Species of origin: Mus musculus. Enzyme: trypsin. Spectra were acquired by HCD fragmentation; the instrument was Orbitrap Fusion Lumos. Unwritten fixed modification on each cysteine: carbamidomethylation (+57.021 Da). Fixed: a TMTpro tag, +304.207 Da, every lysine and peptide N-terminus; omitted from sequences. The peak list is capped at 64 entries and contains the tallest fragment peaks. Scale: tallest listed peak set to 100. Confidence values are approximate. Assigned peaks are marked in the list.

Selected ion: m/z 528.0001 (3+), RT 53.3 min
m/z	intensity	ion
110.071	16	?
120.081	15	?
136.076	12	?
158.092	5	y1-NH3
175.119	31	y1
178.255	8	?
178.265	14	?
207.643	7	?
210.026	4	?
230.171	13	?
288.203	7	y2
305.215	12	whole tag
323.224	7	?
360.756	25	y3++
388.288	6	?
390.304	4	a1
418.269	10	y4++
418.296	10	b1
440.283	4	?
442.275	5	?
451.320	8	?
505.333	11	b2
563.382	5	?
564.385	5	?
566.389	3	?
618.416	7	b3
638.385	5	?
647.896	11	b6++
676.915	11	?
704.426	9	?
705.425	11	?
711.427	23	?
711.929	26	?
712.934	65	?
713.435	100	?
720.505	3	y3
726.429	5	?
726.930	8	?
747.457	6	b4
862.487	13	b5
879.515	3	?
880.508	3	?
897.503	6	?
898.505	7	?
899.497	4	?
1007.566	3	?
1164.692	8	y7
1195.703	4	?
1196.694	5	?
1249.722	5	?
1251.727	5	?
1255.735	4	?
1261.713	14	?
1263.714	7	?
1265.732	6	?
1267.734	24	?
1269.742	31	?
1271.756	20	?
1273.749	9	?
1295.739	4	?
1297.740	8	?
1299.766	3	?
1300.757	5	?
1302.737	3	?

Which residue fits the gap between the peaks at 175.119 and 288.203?
The gap comes to 113.084. The residue that fits is leucine or isoleucine (L/I), residue mass 113.084.

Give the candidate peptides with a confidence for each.
LSIEDKIR [confident]

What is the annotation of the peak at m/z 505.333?
m/z 505.333 is assigned as b2, that is, the first 2 residues (LS), charge 1+.